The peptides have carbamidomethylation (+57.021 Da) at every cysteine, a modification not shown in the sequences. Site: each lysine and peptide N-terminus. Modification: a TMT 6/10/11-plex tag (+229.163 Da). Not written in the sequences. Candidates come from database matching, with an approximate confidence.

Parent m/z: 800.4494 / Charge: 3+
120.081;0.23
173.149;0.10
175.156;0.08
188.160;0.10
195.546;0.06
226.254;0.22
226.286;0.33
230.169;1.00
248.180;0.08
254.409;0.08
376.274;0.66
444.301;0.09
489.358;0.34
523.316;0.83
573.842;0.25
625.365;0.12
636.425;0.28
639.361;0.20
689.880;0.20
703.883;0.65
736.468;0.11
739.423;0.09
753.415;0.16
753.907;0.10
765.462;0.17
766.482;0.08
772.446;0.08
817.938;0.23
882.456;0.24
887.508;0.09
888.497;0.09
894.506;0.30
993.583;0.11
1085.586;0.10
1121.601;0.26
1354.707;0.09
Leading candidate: TLKEDTMEVEEFLK
Est. probability: 99%
Elemental formula: C99[13C]12H182N19[15N]3O33S | Precursor error: -0.4 ppm | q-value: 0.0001
Assignments: 230.169 [whole tag] | 523.316 [b5++] | 376.274 [y1] | 703.883 [b8++] | 489.358 [y2] | 894.506 [y5] | 636.425 [y3] | 573.842 [b6++] | 882.456 [b11++] | 120.081 [F immonium] | 817.938 [b10++] | 639.361 [b7++] | 765.462 [y4] | 753.415 [b9++] | 993.583 [y6] | 444.301 [b2] | 1354.707 [y9]

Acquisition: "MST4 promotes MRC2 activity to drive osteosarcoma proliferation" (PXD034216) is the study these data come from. The sample is from Homo sapiens. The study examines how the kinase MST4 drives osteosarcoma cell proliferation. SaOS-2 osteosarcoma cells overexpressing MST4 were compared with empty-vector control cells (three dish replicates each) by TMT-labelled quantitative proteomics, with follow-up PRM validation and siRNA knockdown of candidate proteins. Conditions of this sample: strain: SaOS-2; material: osteosarcoma cells; tmt mix: MST4 overexpression and empty vector control, three replicates each. The digestion used trypsin. The measurements used Orbitrap Fusion as the mass spectrometer and HCD for fragmentation.